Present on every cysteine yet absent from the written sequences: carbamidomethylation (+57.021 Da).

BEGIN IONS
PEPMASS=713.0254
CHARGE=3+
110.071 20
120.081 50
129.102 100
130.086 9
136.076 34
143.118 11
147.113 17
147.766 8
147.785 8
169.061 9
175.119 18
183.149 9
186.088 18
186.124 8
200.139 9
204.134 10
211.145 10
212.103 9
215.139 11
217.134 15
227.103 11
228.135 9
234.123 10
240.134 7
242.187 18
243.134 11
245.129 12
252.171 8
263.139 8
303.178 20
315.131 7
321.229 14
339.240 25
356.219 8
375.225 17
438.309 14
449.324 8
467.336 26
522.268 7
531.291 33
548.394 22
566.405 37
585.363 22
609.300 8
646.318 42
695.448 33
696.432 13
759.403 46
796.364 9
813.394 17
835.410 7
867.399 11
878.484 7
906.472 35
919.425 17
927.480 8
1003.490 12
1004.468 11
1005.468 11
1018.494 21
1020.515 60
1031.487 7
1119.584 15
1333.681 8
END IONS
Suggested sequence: ANETIM(ox)KDVVNFLDNLER
How sure: almost certain, 99%
Theoretical neutral mass: 2136.0521 Da | Mass error: +1.1 ppm | Precursor neutral mass: 2136.054 Da
Fragment matches: imm. F = 120.081, b2-NH3 = 169.061, y1 = 175.119, b2 = 186.088, b3 = 315.131, y4 = 531.291, y5 = 646.318, y6 = 759.403, y7 = 906.472, b8 = 919.425, y8-NH3 = 1003.490, b9 = 1018.494, y8 = 1020.515, y9 = 1119.584, y11 = 1333.681

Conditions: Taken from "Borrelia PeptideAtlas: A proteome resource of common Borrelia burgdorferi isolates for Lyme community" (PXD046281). The material is from Borreliella burgdorferi. Conditions of this sample: run type: fraction series; strain: B31-5A4; extract: total proteome, high pH reversed-phase fractionation; fraction: fraction 6.